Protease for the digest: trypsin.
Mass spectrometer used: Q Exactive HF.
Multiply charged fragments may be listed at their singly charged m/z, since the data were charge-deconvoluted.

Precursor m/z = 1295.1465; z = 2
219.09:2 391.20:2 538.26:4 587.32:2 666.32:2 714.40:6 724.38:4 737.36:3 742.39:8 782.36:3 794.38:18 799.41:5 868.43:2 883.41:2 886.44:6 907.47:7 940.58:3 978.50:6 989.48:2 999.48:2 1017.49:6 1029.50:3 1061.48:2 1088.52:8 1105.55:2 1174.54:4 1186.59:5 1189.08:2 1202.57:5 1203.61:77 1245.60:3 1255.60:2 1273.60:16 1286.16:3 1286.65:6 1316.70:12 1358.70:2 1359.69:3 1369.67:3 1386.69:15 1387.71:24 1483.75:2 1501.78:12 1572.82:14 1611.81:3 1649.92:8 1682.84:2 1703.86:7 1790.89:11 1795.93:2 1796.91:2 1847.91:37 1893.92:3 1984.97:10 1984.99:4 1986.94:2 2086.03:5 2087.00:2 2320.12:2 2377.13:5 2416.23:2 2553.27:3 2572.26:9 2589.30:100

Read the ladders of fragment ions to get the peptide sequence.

From precursor m/z 1295.1465 and charge 2+, the neutral mass comes to 2588.278 Da.

Beginning at water plus a proton (19.018), read the y ions from the C-terminus:
y? 391.20: +372.18 = a gap, not read here
y? 538.26: +147.06 = F
y? 666.32: +128.06 = Q
y? 737.36: +71.04 = A
y? 794.38: +57.02 = G
y? 907.47: +113.09 = L/I
y? 978.50: +71.03 = A
y? 1203.61: +225.11 = possibly P + Q
y? 1316.70: +113.09 = L/I
y? 1501.78: +185.08 = possibly A + N, or G + Q
y? 1572.82: +71.04 = A
y? 1703.86: +131.04 = M
y? 1790.89: +87.03 = S
y? 1847.91: +57.02 = G
y? 1984.97: +137.06 = H
y? 2086.03: +101.06 = T
y? 2320.12: +234.09 = possibly A + Y, or F + S
y? 2377.13: +57.01 = G
The gap from the last y ion to the whole peptide (MH+) is 212.16, which corresponds to possibly L/I + V

b ions: N-terminus first, starting mass one proton (1.007):
b? 742.39: +741.38 = a gap, not read here
b? 799.41: +57.02 = G
b? 886.44: +87.03 = S
b? 1017.49: +131.05 = M
b? 1088.52: +71.03 = A
b? 1202.57: +114.05 = N
b? 1273.60: +71.03 = A
b? 1386.69: +113.09 = L/I
b? 1483.75: +97.06 = P
b? 1611.81: +128.06 = Q
b? 1682.84: +71.03 = A
b? 1795.93: +113.09 = L/I

Combined: [212.16 Da]G[234.09 Da]THGSMANALPQALGAQF[372.18 Da]. These steps give only the mass of each gap. L = Leu or Ile.

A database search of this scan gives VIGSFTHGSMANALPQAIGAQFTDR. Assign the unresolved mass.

Gap 212.16 -> VI (212.152)
Gap 234.09 -> SF (234.100)
Gap 372.18 -> TDR (372.176)
Whole peptide: calculated 2588.281 Da, measured 2588.278.

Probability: 0.99
Labelled peaks:
y3	391.20
y4	538.26
b6-H2O	587.32
y5	666.32
a7	714.40
b7-H2O	724.38
y6	737.36
b7	742.39
y7	794.38
b8	799.41
b9-H2O	868.43
b9	886.44
y8	907.47
y9	978.50
a10	989.48
b10-H2O	999.48
b10	1017.49
b11	1088.52
y11-NH3	1186.59
y23++	1189.08
b12	1202.57
y11	1203.61
a13	1245.60
b13-H2O	1255.60
b13	1273.60
p-NH3++	1286.65
y12	1316.70
a14	1358.70
b14-NH3	1369.67
b14	1386.69
b15	1483.75
y14	1501.78
y15	1572.82
b16	1611.81
b17	1682.84
y16	1703.86
y17	1790.89
b18	1795.93
y18	1847.91
y19	1984.97
y20	2086.03
y22	2320.12
y23	2377.13
p	2589.30